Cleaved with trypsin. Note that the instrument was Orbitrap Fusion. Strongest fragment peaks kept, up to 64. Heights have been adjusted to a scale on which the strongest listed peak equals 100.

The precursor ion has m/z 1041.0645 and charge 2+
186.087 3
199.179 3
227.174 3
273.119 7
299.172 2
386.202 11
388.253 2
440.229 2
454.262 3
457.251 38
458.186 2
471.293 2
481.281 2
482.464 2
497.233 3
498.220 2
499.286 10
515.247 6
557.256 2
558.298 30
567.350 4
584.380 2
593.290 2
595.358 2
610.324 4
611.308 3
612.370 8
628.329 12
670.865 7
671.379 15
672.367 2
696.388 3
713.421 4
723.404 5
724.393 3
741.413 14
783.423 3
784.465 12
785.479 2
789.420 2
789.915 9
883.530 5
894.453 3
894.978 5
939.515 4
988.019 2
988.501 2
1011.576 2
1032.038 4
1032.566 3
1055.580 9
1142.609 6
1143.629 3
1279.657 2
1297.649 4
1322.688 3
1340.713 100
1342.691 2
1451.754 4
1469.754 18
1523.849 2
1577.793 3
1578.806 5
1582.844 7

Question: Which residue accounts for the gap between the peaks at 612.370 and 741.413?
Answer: The peaks are 129.043 apart, matching glutamate (E) with residue mass 129.043.

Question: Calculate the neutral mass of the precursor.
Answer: With 1.00728 as the proton mass, (m/z − 1.00728) × 2 = 2080.114 Da.

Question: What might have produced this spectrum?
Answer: ILSGQLEPTSGDVIITPGQR
Confidence in the match: 99%

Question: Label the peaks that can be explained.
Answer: 186.09 [int. GQ]; 199.18 [a2]; 227.17 [b2]; 273.12 [int. SGQ]; 299.17 [int. GQL]; 386.20 [int. LSGQ]; 440.23 [y4-NH3]; 457.25 [y4]; 458.19 [int. PTSGD]; 471.29 [a5]; 481.28 [b5-H2O]; 499.29 [b5]; 557.26 [int. PTSGDV]; 558.30 [y5]; 612.37 [b6]; 670.87 [y13++]; 671.38 [y6]; 713.42 [a7]; 723.40 [b7-H2O]; 724.39 [b7-NH3]; 741.41 [b7]; 784.47 [y7]; 883.53 [y8]; 939.52 [b9]; 1055.58 [y10]; 1142.61 [y11]; 1279.66 [b13-H2O]; 1297.65 [b13]; 1322.69 [y13-H2O]; 1340.71 [y13]; 1451.75 [y14-H2O]; 1469.75 [y14]; 1582.84 [y15]